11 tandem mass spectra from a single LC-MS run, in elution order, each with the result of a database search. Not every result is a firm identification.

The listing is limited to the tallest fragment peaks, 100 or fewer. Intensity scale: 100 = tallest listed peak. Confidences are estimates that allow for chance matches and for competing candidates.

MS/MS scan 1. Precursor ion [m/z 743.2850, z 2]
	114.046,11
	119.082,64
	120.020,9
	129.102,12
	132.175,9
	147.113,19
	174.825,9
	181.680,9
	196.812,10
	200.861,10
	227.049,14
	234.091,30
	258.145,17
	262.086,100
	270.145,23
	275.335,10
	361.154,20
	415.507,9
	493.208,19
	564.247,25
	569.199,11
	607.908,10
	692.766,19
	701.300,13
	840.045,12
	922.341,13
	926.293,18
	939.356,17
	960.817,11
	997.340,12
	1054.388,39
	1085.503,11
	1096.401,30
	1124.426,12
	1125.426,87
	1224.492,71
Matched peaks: 147.113 -> y1 | 493.208 -> y4 | 564.247 -> y5 | 701.300 -> y6 | 939.356 -> y8 | 1054.388 -> y9 | 1125.426 -> y10 | 1224.492 -> y11 | 692.766 -> y12 2+ | 262.086 -> b2 | 361.154 -> b3 | 922.341 -> b8 | 129.102 -> y1-H2O | 258.145 -> y2-H2O | 234.091 -> a2
Candidates, best first:
1) TC[+57.0215]VADESHAGC[+57.0215]EK with a sodium ion in place of a proton (+21.982 Da); the site is not settled: 90%

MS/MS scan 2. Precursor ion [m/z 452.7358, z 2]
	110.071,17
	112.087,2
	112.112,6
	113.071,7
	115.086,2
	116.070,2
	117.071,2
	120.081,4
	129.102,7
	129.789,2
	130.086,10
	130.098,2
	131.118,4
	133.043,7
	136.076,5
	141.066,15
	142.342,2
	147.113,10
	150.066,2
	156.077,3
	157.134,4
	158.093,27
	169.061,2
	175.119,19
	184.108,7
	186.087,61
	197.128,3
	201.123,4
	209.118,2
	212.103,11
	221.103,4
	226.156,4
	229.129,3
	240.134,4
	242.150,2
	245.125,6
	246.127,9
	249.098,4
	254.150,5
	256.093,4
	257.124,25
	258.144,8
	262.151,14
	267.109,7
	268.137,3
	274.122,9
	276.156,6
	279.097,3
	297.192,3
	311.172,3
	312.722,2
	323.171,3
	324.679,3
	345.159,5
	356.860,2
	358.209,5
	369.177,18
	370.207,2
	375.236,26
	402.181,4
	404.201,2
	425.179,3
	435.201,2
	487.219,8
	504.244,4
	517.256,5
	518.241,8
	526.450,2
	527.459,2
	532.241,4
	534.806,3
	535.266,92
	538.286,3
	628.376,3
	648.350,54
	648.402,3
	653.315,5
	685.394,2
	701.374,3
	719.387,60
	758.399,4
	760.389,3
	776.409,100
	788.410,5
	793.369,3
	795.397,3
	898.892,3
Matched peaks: 175.119 -> y1 | 262.151 -> y2 | 375.236 -> y3 | 535.266 -> y4 | 268.137 -> y4 2+ | 648.350 -> y5 | 324.679 -> y5 2+ | 719.387 -> y6 | 776.409 -> y7 | 186.087 -> b2 | 257.124 -> b3 | 370.207 -> b4 | 245.125 -> y2-NH3 | 358.209 -> y3-NH3 | 517.256 -> y4-H2O | 518.241 -> y4-NH3 | 701.374 -> y6-H2O | 758.399 -> y7-H2O | 158.093 -> a2 | 229.129 -> a3 | 201.123 -> int. LS | 242.150 -> int. GAL | 246.127 -> int. LC[+57.0215]-CO | 274.122 -> int. LC[+57.0215] | 345.159 -> int. ALC[+57.0215] | 402.181 -> int. GALC[+57.0215] | 112.087 -> immonium R-NH3 | 133.043 -> immonium C(cam)
Candidates, best first:
1) [+57.0215]-AGALC[+57.0215]LSR: 85%
2) other: 15%
Modified residues: carbamidomethylation on the N-terminus and carbamidomethylation on C5
Precursor mass error: -2.9 ppm
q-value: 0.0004

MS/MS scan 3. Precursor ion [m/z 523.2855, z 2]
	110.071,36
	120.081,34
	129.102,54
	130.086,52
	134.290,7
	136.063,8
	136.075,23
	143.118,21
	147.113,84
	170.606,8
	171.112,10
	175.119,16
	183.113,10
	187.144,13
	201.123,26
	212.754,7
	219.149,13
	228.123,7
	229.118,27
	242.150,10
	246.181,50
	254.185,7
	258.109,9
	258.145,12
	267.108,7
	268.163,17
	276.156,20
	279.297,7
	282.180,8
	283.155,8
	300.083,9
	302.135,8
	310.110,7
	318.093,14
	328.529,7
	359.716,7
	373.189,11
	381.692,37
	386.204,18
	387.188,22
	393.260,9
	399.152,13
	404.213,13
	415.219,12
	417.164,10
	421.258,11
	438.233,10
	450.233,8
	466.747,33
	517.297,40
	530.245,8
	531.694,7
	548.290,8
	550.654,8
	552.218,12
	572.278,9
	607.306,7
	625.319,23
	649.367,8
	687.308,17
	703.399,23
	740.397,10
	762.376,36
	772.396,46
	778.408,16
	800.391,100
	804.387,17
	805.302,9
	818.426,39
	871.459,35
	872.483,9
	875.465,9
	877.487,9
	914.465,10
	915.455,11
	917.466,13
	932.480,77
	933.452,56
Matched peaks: 147.113 -> y1 | 246.181 -> y2 | 625.319 -> y5 | 762.376 -> y6 | 381.692 -> y6 2+ | 875.465 -> y7 | 438.233 -> y7 2+ | 932.480 -> y8 | 466.747 -> y8 2+ | 171.112 -> b2 | 421.258 -> b4 | 572.278 -> b5 | 800.391 -> b7 | 450.233 -> b8 2+ | 129.102 -> y1-H2O | 130.086 -> y1-NH3 | 607.306 -> y5-H2O | 914.465 -> y8-H2O | 915.455 -> y8-NH3 | 143.118 -> a2 | 393.260 -> a4 | 772.396 -> a7 | 201.123 -> int. VE-CO | 229.118 -> int. VE | 110.071 -> immonium H
Candidates, best first:
1) IGLHEVEVK + a sodium ion in place of a proton (+21.982 Da) (site open): 90%

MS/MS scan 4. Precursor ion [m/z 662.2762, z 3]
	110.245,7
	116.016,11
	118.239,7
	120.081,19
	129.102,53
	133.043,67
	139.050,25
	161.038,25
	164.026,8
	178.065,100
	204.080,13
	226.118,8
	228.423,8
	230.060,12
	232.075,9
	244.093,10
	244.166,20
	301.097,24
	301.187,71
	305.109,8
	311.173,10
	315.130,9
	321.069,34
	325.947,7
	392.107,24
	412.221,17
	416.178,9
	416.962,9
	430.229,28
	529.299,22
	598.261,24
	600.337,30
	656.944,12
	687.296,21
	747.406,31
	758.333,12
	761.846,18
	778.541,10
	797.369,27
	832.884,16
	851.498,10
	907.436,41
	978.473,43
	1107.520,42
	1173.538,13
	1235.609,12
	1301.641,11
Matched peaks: 244.166 -> y2 | 301.187 -> y3 | 430.229 -> y4 | 529.299 -> y5 | 600.337 -> y6 | 747.406 -> y7 | 907.436 -> y8 | 978.473 -> y9 | 1107.520 -> y10 | 1235.609 -> y11 | 761.846 -> y13 2+ | 797.369 -> y14 2+ | 832.884 -> y15 2+ | 321.069 -> b2 | 392.107 -> b3 | 129.102 -> y1-H2O | 412.221 -> y4-H2O | 133.043 -> a1 | 204.080 -> int. C[+57.0215]A-CO | 232.075 -> int. C[+57.0215]A | 244.093 -> int. AD[+57.0215] | 315.130 -> int. AAD[+57.0215] | 416.178 -> int. D[+57.0215]DK | 120.081 -> immonium F
Candidates, best first:
1) C[+57.0215]C[+57.0215]AAD[+57.0215]DKEAC[+57.0215]FAVEGPK: 30%
2) C[+57.0215]C[+57.0215]AADD[+57.0215]KEAC[+57.0215]FAVEGPK: 30%
3) C[+57.0215]C[+57.0215]AADDK[+57.0215]EAC[+57.0215]FAVEGPK: 10%
4) other: 30%

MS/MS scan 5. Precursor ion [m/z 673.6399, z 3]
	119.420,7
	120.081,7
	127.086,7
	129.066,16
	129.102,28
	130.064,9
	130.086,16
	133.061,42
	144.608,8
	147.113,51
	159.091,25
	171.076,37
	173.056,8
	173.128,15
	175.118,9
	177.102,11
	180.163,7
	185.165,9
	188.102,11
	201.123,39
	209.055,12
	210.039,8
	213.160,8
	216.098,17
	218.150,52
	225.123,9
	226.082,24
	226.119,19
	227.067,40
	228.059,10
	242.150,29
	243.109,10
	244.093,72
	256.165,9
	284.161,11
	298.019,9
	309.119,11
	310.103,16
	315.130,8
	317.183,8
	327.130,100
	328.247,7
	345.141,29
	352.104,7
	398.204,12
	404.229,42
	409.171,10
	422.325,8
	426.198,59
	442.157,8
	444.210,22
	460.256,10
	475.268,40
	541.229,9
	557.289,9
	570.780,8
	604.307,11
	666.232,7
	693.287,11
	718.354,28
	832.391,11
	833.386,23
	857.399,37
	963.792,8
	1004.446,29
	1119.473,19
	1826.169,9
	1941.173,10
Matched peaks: 147.113 -> y1 | 218.150 -> y2 | 404.229 -> y3 | 475.268 -> y4 | 604.307 -> y5 | 718.354 -> y6 | 833.386 -> y7 | 1004.446 -> y9 | 1119.473 -> y10 | 244.093 -> b2 | 345.141 -> b3 | 444.210 -> b4 | 557.289 -> b5 | 129.102 -> y1-H2O | 130.086 -> y1-NH3 | 201.123 -> y2-NH3 | 226.082 -> b2-H2O | 227.067 -> b2-NH3 | 327.130 -> b3-H2O | 426.198 -> b4-H2O | 216.098 -> a2 | 173.056 -> int. DG | 185.165 -> int. VI-CO | 213.160 -> int. VI | 242.150 -> int. IQ | 243.109 -> int. QN | 315.130 -> int. NEA | 159.091 -> immonium W
Candidates, best first:
1) DQTVIQNTDGNN[+0.9840]NEAWAK: 75%
2) DQTVIQNTDGN[+0.9840]NNEAWAK: 20%

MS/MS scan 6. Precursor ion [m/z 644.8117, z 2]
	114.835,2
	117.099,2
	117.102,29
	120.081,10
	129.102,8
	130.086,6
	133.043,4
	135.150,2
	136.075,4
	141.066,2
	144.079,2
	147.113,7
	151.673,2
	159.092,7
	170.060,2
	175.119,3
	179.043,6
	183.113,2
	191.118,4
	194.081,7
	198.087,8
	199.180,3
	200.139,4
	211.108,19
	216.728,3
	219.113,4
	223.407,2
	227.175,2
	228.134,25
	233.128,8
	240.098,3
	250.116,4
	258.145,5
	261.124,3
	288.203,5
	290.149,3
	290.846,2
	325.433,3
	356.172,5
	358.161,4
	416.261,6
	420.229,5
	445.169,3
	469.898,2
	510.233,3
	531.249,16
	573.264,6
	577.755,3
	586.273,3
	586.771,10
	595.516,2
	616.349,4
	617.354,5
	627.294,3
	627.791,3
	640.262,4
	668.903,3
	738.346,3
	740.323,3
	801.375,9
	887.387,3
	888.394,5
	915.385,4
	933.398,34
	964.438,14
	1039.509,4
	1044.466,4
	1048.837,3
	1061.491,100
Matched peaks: 147.113 -> y1 | 573.264 -> y4 | 801.375 -> y6 | 964.438 -> y7 | 1061.491 -> y8 | 531.249 -> y8 2+ | 228.134 -> b2 | 129.102 -> y1-H2O | 130.086 -> y1-NH3 | 258.145 -> y2-NH3 | 1044.466 -> y8-NH3 | 586.273 -> y9-H2O 2+ | 211.108 -> b2-NH3 | 200.139 -> a2 | 233.128 -> int. PY-CO | 261.124 -> int. PY | 640.262 -> int. PYLDE[+21.9819] | 120.081 -> immonium F | 136.075 -> immonium Y
Candidates, best first:
1) VQPYLDEFQK, carrying a sodium ion in place of a proton (+21.982 Da) at an undetermined site: 90%

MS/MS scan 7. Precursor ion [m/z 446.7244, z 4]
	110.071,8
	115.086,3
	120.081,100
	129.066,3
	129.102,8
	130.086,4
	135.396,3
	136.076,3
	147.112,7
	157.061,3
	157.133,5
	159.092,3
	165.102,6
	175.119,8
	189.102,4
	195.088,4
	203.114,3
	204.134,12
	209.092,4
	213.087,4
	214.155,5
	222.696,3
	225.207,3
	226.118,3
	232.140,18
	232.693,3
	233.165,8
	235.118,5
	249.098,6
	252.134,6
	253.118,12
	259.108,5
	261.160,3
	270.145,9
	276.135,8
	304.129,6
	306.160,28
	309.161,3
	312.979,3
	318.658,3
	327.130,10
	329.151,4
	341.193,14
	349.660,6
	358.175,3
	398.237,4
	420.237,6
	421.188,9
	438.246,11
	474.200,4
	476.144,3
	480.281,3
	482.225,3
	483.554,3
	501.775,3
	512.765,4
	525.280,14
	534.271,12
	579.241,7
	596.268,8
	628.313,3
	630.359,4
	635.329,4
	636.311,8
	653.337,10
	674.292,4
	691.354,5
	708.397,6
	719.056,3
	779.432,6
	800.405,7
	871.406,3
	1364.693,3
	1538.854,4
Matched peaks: 147.112 -> y1 | 204.134 -> y2 | 341.193 -> y3 | 438.246 -> y4 | 525.280 -> y5 | 653.337 -> y6 | 800.405 -> y7 | 270.145 -> b2 | 482.225 -> b4 | 596.268 -> b5 | 129.102 -> y1-H2O | 130.086 -> y1-NH3 | 420.237 -> y4-H2O | 635.329 -> y6-H2O | 636.311 -> y6-NH3 | 318.658 -> y6-NH3 2+ | 512.765 -> y9-NH3 2+ | 252.134 -> b2-H2O | 253.118 -> b2-NH3 | 579.241 -> b5-NH3 | 195.088 -> int. HG | 213.087 -> int. PD | 233.165 -> int. LF-CO | 235.118 -> int. PH | 261.160 -> int. LF | 276.135 -> int. FQ | 327.130 -> int. PDN | 474.200 -> int. PDNF | 110.071 -> immonium H | 120.081 -> immonium F
Candidates, best first:
1) [+26.0157]-DKPDNFQLFQSPHGK: 85%
2) other: 15%
Modified residues: an acetaldehyde adduct on the N-terminus
Precursor mass error: -0.2 ppm
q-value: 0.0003

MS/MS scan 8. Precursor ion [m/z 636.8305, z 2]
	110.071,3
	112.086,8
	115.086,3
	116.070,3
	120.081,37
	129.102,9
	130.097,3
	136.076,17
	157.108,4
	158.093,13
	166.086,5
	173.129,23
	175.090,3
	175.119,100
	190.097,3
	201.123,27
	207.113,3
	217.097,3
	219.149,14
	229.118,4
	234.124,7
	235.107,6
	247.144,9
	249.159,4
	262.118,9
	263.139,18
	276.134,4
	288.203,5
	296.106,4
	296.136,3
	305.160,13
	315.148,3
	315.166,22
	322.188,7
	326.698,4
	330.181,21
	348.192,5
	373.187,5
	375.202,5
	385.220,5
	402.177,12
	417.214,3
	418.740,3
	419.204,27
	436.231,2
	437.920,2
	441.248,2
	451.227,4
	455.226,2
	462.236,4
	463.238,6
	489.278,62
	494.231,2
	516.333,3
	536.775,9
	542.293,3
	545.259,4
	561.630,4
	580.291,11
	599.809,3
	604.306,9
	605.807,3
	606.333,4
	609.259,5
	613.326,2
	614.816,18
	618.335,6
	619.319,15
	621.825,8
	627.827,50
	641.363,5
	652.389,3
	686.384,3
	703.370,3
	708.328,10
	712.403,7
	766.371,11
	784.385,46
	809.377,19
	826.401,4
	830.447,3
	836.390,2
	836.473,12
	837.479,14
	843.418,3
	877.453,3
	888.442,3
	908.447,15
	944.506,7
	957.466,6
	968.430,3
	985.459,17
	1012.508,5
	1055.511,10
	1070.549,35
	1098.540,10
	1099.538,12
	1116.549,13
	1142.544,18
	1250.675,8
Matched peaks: none
Candidates, best first: unassigned

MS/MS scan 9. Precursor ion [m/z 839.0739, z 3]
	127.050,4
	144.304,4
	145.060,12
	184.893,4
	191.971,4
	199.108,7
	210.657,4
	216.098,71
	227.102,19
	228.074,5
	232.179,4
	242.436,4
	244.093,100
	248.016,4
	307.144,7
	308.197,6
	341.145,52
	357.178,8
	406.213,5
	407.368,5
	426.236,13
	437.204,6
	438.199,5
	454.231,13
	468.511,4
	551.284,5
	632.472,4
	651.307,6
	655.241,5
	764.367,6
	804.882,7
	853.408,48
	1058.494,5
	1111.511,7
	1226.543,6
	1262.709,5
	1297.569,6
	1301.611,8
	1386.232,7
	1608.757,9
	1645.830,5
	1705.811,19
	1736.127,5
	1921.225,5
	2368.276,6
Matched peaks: 307.144 -> y2 | 406.213 -> y3 | 764.367 -> y6 | 1111.511 -> y9 | 1226.543 -> y10 | 1297.569 -> y11 | 1608.757 -> y14 | 804.882 -> y14 2+ | 1705.811 -> y15 | 853.408 -> y15 2+ | 244.093 -> b2 | 357.178 -> b3 | 454.231 -> b4 | 438.199 -> y7-H2O 2+ | 145.060 -> a1 | 216.098 -> a2 | 426.236 -> a4 | 199.108 -> int. PE-CO | 227.102 -> int. PE | 308.197 -> int. LPP | 341.145 -> int. PEN | 551.284 -> int. PENLP
Candidates, best first:
1) [+57.0215]-DAIPENLPPLTADFAEDKDVC[+57.0215]K: 65%
2) D[+57.0215]AIPENLPPLTADFAEDKDVC[+57.0215]K: 10%
3) other: 25%

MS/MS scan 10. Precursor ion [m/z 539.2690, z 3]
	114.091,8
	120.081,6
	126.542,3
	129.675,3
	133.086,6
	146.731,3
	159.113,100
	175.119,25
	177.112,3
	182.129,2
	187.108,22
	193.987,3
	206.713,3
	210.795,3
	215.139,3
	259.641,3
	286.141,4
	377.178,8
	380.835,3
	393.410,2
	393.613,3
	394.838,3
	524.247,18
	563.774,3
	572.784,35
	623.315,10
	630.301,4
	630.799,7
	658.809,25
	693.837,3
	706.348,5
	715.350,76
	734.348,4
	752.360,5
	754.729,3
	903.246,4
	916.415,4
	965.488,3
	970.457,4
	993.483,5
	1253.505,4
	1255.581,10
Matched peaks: 175.119 -> y1 | 377.178 -> y3 | 524.247 -> y4 | 623.315 -> y5 | 572.784 -> y10 2+ | 630.301 -> y11 2+ | 658.809 -> y12 2+ | 715.350 -> y13 2+ | 187.108 -> b2 | 993.483 -> b10 | 970.457 -> y8-H2O | 563.774 -> y10-H2O 2+ | 706.348 -> y13-H2O 2+ | 159.113 -> a2 | 965.488 -> a10 | 215.139 -> int. IT | 286.141 -> int. LGD | 120.081 -> immonium F
Candidates, best first:
1) SVLGDVGITEVFSDR + a sodium ion in place of a proton (+21.982 Da) (site open): 90%

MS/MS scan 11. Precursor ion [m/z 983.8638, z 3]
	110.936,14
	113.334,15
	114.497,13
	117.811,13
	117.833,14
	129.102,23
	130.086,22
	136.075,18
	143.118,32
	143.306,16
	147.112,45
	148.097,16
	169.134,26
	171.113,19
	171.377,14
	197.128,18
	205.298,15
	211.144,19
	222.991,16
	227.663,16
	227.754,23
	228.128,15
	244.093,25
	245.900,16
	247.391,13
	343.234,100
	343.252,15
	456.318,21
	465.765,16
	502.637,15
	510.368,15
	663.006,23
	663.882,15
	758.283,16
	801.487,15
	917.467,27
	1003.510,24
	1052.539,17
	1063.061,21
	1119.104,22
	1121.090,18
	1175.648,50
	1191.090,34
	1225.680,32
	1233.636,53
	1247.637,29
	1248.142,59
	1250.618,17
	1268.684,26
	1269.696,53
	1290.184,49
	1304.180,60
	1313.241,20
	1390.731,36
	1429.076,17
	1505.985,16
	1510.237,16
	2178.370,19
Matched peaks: 147.112 -> y1 | 343.234 -> y3 | 456.318 -> y4 | 1119.104 -> y20 2+ | 1175.648 -> y21 2+ | 1268.684 -> y23 2+ | 171.113 -> b2 | 1052.539 -> b20 2+ | 1191.090 -> b22 2+ | 1247.637 -> b23 2+ | 1304.180 -> b24 2+ | 129.102 -> y1-H2O | 130.086 -> y1-NH3 | 143.118 -> a2 | 136.075 -> immonium Y | 1248.142 -> b23 2+ iso1
Candidates, best first:
1) AVDQSVLLMRPEAELSAATVYNLLPVK + a sodium ion in place of a proton (+21.982 Da) (site open): 40%
2) other: 60%

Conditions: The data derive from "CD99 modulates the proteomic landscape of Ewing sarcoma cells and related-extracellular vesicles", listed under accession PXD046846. The specimen is from Homo sapiens. The study asks how silencing of the surface molecule CD99 changes the proteome of Ewing sarcoma cells and their extracellular vesicles. Stable CD99-silenced (shRNA) and scrambled-control TC-71 cells were compared by label-free proteomics. This deposit holds the vesicle runs: two variants, each with two biological replicates injected twice. Vesicles precipitated from 24 h conditioned medium (vesicle-depleted serum) with ExoQuick-TC, desalted, RIPA lysis, acetone precipitation, reduction/alkylation, trypsin digestion; C18 UHPLC, Q Exactive Plus, positive mode, data-dependent top 10 HCD, label-free MaxQuant quantification. The sample: strain: TC-71; material: extracellular vesicles from cell culture medium; health: Ewing sarcoma; medium: IMDM with 10% vesicle-depleted fetal bovine serum; time: 24 h conditioning; extract: RIPA lysate, tryptic digest. Digest: trypsin.